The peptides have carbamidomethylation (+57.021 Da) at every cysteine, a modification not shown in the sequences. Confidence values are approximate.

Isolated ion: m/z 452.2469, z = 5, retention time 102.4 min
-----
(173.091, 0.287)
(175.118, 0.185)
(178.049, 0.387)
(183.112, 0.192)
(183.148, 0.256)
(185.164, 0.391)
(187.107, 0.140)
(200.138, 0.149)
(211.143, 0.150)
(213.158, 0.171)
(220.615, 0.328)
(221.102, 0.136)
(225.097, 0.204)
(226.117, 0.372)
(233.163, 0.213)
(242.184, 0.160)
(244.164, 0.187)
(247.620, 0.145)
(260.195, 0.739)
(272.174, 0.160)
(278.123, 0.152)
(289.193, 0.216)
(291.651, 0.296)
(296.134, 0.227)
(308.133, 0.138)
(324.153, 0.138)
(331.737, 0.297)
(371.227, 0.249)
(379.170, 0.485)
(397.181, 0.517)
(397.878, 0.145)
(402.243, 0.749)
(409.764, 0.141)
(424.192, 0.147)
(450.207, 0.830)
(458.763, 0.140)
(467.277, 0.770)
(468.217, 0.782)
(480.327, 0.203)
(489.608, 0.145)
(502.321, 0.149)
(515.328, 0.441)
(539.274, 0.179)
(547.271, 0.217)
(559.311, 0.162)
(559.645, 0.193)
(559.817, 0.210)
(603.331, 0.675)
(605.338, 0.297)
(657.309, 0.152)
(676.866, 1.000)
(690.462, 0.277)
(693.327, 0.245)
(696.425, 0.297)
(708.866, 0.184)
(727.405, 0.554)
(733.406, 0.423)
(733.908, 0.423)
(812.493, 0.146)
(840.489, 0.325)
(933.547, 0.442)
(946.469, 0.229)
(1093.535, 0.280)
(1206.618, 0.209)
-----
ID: ASHTAPQVLFSHREPPLELK
Chance of being right: 0.99
PTMs: none | Elemental formula: C102H161N29O29 | Calculated monoisotopic mass: 2256.2015 Da | Precursor error: -1.5 ppm | Backbone bonds with an ion: 11 of 19 | From protein: Arp2/3 complex 34 kDa subunit (ARPC2, A0A671WW86) | Measured neutral mass: 2256.198 Da | Residues the ladder does not order: A1-H3, P6-Q7, H12-E14, L17-E18, L19-K20
Annotated peaks: 260.20 y2; 502.32 y4; 696.43 y6; 559.82 y9^2; 603.33 y10^2; 676.87 y11^2; 733.41 y12^2; 296.13 b3; 397.18 b4; 468.22 b5; 693.33 b7; 242.18 y2-H2O; 371.23 y3-H2O; 278.12 b3-H2O; 379.17 b4-H2O; 450.21 b5-H2O; 324.15 internal EPP; 733.91 y12^2+i

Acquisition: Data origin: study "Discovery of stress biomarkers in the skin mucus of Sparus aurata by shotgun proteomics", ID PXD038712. Sample: Sparus aurata. The sample: material: skin mucus; treatment: hypoxia. Proteolytic enzyme: trypsin. Instrument | Q Exactive.